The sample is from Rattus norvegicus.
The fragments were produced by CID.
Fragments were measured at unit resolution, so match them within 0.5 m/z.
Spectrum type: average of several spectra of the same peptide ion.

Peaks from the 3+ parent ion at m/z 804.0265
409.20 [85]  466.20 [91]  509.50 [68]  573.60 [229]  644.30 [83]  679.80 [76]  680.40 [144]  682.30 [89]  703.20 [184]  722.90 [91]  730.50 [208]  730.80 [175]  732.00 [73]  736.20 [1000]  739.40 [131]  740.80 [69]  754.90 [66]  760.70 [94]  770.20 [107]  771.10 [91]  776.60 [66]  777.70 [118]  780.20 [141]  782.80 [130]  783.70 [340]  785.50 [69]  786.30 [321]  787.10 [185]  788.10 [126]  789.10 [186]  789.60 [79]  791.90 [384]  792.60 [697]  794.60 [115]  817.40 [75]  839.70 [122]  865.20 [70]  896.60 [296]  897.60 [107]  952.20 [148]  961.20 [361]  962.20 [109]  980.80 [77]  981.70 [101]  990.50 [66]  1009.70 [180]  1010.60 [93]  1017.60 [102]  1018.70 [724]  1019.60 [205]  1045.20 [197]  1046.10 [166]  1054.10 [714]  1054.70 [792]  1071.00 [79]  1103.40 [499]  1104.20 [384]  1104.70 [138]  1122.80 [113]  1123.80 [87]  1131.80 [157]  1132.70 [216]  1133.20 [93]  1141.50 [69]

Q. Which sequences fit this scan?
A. TCVADENAENCDKSIHTLFGDK - almost certain

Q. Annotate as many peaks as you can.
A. [(409.20, "y7²⁺"), (466.20, "y4"), (509.50, "y9²⁺"), (573.60, "y10²⁺"), (680.40, "y6"), (682.30, "y12²⁺"), (703.20, "y19³⁺"), (736.20, "y20³⁺"), (739.40, "y13²⁺"), (740.80, "b14²⁺"), (786.30, "b8-H2O"), (817.40, "y7"), (839.70, "y15²⁺"), (896.60, "y16²⁺"), (961.20, "y17²⁺"), (1017.60, "y9"), (1018.70, "y18²⁺"), (1054.10, "y19²⁺"), (1103.40, "y20²⁺"), (1132.70, "b21²⁺")]

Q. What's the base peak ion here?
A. The peak at m/z 736.20 is the ion y20³⁺, which here means the last 20 residues (VADENAENCDKSIHTLFGDK), charge 3+.